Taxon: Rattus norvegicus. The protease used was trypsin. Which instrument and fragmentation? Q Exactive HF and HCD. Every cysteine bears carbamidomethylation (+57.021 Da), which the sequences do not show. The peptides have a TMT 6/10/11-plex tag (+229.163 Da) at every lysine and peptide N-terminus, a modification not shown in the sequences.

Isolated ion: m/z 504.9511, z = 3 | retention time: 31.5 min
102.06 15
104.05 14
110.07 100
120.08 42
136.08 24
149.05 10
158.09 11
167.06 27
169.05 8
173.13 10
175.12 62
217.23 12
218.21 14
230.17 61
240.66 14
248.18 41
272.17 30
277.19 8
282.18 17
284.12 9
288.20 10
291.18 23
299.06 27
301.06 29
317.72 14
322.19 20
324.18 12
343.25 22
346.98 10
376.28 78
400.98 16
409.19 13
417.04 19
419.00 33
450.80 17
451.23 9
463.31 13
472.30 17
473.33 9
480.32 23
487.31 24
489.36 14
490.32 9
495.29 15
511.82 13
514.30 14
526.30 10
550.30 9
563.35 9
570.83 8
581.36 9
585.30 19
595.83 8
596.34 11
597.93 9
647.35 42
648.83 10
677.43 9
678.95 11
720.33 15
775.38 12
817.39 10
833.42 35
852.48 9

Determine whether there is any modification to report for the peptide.
No modification to report.

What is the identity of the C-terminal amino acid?
Arginine [R].

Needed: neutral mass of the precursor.
1511.831 Da; that is (m/z − 1.00728) times 3.

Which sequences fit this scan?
{"LHTVGEPVEFR": 0.99}

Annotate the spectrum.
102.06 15 immonium E
104.05 14 n/a
110.07 100 immonium H
120.08 42 immonium F
136.08 24 n/a
149.05 10 n/a
158.09 11 y1-17
167.06 27 n/a
169.05 8 n/a
173.13 10 n/a
175.12 62 y1
217.23 12 n/a
218.21 14 n/a
230.17 61 cleaved tag
240.66 14 b2^2
248.18 41 n/a
272.17 30 n/a
277.19 8 n/a
282.18 17 b3-18^2
284.12 9 GEP internal
288.20 10 n/a
291.18 23 b3^2
299.06 27 n/a
301.06 29 n/a
317.72 14 n/a
322.19 20 y2
324.18 12 y5^2
343.25 22 b1
346.98 10 n/a
376.28 78 n/a
400.98 16 n/a
409.19 13 n/a
417.04 19 n/a
419.00 33 n/a
450.80 17 n/a
451.23 9 y3
463.31 13 n/a
472.30 17 n/a
473.33 9 n/a
480.32 23 b2
487.31 24 n/a
489.36 14 n/a
490.32 9 n/a
495.29 15 n/a
511.82 13 n/a
514.30 14 n/a
526.30 10 n/a
550.30 9 y4
563.35 9 b3-18
570.83 8 n/a
581.36 9 b3
585.30 19 n/a
595.83 8 n/a
596.34 11 b9^2
597.93 9 n/a
647.35 42 y5
648.83 10 n/a
677.43 9 n/a
678.95 11 n/a
720.33 15 n/a
775.38 12 n/a
817.39 10 n/a
833.42 35 y7
852.48 9 n/a

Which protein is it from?
Immunoglobulin superfamily member 3 (Igsf3, A0A8I6AJX2), residues 291 to 301.